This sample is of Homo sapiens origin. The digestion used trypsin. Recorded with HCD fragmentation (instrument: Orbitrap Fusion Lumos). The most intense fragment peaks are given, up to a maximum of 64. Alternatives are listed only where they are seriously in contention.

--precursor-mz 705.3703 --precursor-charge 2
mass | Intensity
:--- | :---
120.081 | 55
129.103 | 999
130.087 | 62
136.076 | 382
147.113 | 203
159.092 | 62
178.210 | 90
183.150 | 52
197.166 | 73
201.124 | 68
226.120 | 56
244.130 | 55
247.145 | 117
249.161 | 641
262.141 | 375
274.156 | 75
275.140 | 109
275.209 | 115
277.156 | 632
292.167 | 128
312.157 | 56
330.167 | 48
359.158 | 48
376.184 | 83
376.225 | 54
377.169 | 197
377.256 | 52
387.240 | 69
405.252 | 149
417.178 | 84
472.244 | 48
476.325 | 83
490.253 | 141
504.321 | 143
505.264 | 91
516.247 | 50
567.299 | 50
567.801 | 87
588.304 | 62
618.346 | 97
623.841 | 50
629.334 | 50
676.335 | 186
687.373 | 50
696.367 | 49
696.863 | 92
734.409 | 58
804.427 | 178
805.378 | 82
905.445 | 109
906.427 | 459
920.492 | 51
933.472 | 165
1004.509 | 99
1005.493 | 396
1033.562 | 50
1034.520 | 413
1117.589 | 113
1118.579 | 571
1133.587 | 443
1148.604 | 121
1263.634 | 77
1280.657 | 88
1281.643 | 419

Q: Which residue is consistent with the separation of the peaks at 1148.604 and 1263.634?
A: Between the peaks lies a gap of 115.030, matching aspartate (D), for which the residue mass is 115.027.

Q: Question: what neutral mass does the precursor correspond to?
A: Evaluating 2 × (m/z − 1.00728) gives 1408.726 Da.

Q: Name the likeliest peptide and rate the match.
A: KYLVTEWLN[Deamidated]DK, probability 0.99

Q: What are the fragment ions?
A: {"129.10": "y1-H2O", "130.09": "y1-NH3", "136.08": "Y immonium", "147.11": "y1", "159.09": "W immonium", "201.12": "VT internal", "244.13": "y2-H2O", "249.16": "YL-CO internal", "262.14": "y2", "274.16": "b2-H2O", "275.14": "b2-NH3", "277.16": "YL internal", "292.17": "b2", "312.16": "VTE-H2O internal", "330.17": "VTE internal", "359.16": "y3-H2O", "376.23": "YLV internal", "377.17": "y3", "377.26": "a3", "387.24": "b3-H2O", "405.25": "b3", "417.18": "TEW internal", "472.24": "y4-H2O", "476.33": "a4", "490.25": "y4", "504.32": "b4", "516.25": "VTEW internal", "676.34": "y5", "696.37": "precursor-H2O 2+", "696.86": "precursor-NH3 2+", "734.41": "b6", "805.38": "y6", "906.43": "y7", "920.49": "b7", "1005.49": "y8", "1118.58": "y9", "1148.60": "b9", "1263.63": "b10", "1281.64": "y10"}

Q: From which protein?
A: Histone-lysine N-methyltransferase SETD5 (SETD5, Q9C0A6), residues 701 to 711.